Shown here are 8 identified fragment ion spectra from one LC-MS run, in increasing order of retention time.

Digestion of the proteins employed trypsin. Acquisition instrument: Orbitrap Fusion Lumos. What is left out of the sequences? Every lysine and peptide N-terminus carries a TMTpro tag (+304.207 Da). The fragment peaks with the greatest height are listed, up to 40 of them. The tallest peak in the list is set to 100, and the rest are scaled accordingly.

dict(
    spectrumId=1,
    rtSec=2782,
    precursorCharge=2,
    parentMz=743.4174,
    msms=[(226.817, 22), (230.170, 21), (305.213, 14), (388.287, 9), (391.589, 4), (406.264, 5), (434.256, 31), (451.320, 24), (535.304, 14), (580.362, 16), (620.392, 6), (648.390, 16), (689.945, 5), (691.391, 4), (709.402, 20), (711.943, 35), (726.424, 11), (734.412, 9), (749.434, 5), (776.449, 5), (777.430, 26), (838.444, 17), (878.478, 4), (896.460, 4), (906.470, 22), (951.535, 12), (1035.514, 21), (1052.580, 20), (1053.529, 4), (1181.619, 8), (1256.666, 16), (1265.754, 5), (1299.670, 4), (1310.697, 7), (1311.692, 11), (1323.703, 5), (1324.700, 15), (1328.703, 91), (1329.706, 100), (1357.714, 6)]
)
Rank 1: ETLEEEK
Match confidence: confident
Formula: C52[13C]14H110N10[15N]4O23; Error: -1.1 ppm; Measured neutral mass: 1484.820 Da
Assignments: 305.213 intact tag, 406.264 a1, 434.256 b1, 451.320 y1, 535.304 b2, 580.362 y2, 620.392 a3, 648.390 b3, 691.391 y3-18, 709.402 y3, 734.412 p-18(2+), 749.434 a4, 777.430 b4, 838.444 y4, 878.478 a5, 906.470 b5, 951.535 y5, 1035.514 b6, 1052.580 y6

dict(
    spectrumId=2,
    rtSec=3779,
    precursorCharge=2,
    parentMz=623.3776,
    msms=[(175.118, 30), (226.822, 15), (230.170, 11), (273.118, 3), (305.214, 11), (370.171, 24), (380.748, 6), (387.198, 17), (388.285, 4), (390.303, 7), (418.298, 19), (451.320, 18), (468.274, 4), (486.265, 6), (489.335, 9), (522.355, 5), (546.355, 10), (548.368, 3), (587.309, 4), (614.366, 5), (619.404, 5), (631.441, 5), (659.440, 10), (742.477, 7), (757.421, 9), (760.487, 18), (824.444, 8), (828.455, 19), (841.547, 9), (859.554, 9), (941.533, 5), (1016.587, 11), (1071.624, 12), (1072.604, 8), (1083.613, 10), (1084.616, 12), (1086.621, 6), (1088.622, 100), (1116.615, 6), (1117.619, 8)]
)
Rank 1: LAGITVPDR
Match confidence: confident
Formula: C49[13C]7H97N13[15N]2O16; Error: -0.5 ppm; Measured neutral mass: 1244.741 Da
Assignments: 175.118 y1, 273.118 y2-17, 305.214 intact tag, 370.171 y3-17, 387.198 y3, 390.303 a1, 418.298 b1, 486.265 y4, 489.335 b2, 546.355 b3, 587.309 y5, 614.366 p-18(2+), 631.441 a4, 659.440 b4, 742.477 b5-18, 757.421 y7, 760.487 b5, 828.455 y8, 841.547 b6-18, 859.554 b6, 1071.624 b8

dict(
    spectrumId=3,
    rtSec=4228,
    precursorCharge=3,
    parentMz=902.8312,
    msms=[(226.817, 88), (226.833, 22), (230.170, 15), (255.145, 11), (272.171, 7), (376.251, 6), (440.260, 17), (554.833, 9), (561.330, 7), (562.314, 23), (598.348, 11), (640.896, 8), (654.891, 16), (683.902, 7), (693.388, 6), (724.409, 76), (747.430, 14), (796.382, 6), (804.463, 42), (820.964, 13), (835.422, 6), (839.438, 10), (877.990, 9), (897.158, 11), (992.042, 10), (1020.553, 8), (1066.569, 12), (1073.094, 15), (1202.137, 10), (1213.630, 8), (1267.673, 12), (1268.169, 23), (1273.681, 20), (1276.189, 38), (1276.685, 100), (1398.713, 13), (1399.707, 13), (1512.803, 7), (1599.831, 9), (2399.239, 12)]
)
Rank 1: AADNKSLGQFNLDGINPAPR
Match confidence: confident
Formula: C106[13C]14H194N30[15N]4O36; Error: -1.0 ppm; Measured neutral mass: 2705.472 Da
Assignments: 255.145 y2-17, 272.171 y2, 376.251 b1, 440.260 y4, 554.833 b5(2+), 562.314 b3, 598.348 b6(2+), 654.891 b7(2+), 724.409 y7, 747.430 b9(2+), 820.964 b10(2+), 839.438 y8, 877.990 b11(2+), 897.158 p-17(3+), 992.042 b13(2+), 1020.553 b14(2+), 1066.569 y10, 1073.094 y17(2+), 1213.630 y11, 1398.713 y13, 1399.707 y13 13C

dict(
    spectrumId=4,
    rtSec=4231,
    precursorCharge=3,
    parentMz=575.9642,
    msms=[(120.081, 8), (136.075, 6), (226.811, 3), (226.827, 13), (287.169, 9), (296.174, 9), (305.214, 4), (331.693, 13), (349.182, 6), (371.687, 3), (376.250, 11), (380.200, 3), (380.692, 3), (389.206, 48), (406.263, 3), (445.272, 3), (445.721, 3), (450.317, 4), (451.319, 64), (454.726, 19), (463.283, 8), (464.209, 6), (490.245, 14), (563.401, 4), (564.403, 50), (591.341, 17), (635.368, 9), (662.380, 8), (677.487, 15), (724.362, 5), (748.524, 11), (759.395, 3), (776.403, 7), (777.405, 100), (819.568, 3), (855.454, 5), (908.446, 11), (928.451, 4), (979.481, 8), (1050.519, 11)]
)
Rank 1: TTQYGFFIDSSR
Match confidence: probable
Formula: C72[13C]7H117N17[15N]2O24; Error: +0.8 ppm; Measured neutral mass: 1724.871 Da
Assignments: 120.081 immonium F, 136.075 immonium Y, 305.214 intact tag, 349.182 y3, 406.263 b1, 464.209 y4, 635.368 b3, 724.362 y6, 855.454 b5, 928.451 y8
Looks chimeric with: ASQADMAALIK (3+), giving 451.319 y1, 463.283 b2, 564.403 y2, 591.341 b3, 662.380 b4, 677.487 y3, 748.524 y4, 777.405 b5, 908.446 b6, 979.481 b7, 1050.519 b8

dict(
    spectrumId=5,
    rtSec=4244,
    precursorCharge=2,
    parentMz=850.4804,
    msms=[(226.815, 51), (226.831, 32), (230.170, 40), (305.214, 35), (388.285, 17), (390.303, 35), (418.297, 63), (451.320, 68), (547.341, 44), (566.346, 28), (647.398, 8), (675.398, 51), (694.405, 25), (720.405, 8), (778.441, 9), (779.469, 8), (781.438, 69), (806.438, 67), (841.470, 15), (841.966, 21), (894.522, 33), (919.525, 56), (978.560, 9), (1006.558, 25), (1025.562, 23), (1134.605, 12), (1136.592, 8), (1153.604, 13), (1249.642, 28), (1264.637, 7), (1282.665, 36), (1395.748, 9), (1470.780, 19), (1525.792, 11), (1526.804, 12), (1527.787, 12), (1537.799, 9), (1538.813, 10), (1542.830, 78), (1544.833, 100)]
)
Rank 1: IEQMLSQDK
Match confidence: confident
Formula: C61[13C]14H128N14[15N]4O23S; Error: -0.5 ppm; Measured neutral mass: 1698.946 Da
Assignments: 305.214 intact tag, 390.303 a1, 418.297 b1, 451.320 y1, 547.341 b2, 566.346 y2, 647.398 a3, 675.398 b3, 694.405 y3, 778.441 a4, 781.438 y4, 806.438 b4, 841.470 p-18(2+), 841.966 p-17(2+), 894.522 y5, 919.525 b5, 978.560 a6, 1006.558 b6, 1025.562 y6, 1134.605 b7, 1136.592 y7-17, 1249.642 b8, 1282.665 y8

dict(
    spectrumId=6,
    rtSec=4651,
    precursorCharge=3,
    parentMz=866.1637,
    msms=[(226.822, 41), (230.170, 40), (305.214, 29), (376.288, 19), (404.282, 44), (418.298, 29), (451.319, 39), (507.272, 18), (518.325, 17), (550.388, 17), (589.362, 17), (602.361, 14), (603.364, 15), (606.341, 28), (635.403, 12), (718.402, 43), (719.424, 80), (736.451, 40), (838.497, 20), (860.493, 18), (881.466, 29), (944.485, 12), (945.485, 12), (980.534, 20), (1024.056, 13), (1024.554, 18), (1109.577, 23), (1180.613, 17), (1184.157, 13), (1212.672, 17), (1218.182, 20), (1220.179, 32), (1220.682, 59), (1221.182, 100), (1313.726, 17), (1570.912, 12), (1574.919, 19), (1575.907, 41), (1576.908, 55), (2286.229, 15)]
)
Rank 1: VNAEYVEAFTKGEVK
Match confidence: confident
Formula: C100[13C]21H193N21[15N]6O34; Error: -1.4 ppm; Measured neutral mass: 2595.469 Da
Assignments: 305.214 intact tag, 376.288 a1, 404.282 b1, 451.319 y1, 518.325 b2, 550.388 y2, 589.362 b3, 635.403 y6(2+), 718.402 b4, 719.424 y4-17, 736.451 y4, 860.493 p-17(3+), 881.466 b5, 980.534 b6, 1024.056 b13(2+), 1024.554 b13(2+) 13C, 1109.577 b7, 1180.613 b8

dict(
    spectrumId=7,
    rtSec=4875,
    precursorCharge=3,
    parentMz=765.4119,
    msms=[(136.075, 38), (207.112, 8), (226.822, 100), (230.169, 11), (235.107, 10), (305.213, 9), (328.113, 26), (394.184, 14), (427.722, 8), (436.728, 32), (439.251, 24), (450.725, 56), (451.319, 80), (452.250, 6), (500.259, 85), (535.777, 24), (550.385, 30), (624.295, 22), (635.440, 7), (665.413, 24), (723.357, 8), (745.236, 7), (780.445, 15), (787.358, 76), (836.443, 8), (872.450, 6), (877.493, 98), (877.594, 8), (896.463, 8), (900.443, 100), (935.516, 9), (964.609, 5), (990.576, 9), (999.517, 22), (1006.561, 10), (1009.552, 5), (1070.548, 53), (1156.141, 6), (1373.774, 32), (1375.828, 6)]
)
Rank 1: M[+15.9949]GDYIVAYALPDDVK
Match confidence: confident
Formula: C92[13C]14H166N18[15N]4O31S; Error: -1.0 ppm; Measured neutral mass: 2293.214 Da
Assignments: 136.075 immonium Y, 207.112 internal AY-28, 235.107 internal AY, 305.213 intact tag, 328.113 internal PDD, 439.251 y5(2+), 451.319 y1, 452.250 b1, 550.385 y2, 624.295 b3, 665.413 y3, 723.357 b4-64, 780.445 y4, 787.358 b4, 836.443 b5-64, 872.450 a5, 877.493 y5, 900.443 b5, 935.516 b6-64, 990.576 y6, 999.517 b6, 1070.548 b7

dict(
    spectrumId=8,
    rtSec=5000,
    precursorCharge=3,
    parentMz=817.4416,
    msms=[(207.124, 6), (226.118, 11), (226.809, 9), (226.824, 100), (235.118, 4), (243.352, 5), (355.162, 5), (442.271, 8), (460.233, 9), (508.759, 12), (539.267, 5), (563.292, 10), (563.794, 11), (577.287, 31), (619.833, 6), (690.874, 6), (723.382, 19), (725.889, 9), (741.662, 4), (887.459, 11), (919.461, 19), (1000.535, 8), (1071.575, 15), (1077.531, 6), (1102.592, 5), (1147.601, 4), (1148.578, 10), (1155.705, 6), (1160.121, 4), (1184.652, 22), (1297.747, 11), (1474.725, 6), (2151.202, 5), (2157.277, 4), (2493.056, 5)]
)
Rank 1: HSFNEPHILAIAQAIAEER
Match confidence: probable
Formula: C103[13C]7H173N29[15N]2O32; Error: -0.4 ppm; Measured neutral mass: 2449.303 Da
Assignments: 442.271 b1, 460.233 b5(2+), 508.759 b6(2+), 577.287 b7(2+), 725.889 b10(2+), 887.459 y8, 919.461 b5, 1000.535 y9, 1071.575 y10, 1184.652 y11, 1297.747 y12